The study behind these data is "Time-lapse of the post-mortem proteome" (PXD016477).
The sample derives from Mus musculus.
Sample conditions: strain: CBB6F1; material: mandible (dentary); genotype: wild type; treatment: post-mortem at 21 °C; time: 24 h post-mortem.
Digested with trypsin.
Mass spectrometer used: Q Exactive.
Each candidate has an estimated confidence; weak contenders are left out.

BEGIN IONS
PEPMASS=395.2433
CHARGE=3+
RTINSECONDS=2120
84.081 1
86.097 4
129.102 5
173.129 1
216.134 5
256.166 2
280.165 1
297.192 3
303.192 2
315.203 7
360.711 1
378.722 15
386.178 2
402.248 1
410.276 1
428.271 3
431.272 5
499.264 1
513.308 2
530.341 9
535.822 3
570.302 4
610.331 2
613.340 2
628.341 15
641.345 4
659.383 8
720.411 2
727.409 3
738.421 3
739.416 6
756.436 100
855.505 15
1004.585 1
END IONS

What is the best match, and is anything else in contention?
1. LSKVPEVQRK (0.99)

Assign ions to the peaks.
y3+: 431.272
y4+: 530.341
y5+: 659.383
y6+: 756.436
y6++: 378.722
y7+: 855.505
y9++: 535.822
y1-H2O+: 129.102
y6-H2O+: 738.421
y6-NH3+: 739.416
b4-H2O+: 410.276
a2+: 173.129
SK internal: 216.134
SKV-H2O internal: 297.192
SKV internal: 315.203
PEVQR internal: 610.331
immonium K-NH3: 84.081
immonium L/I: 86.097

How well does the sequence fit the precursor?
Theoretical m/z 395.2434; mass error -0.3 ppm.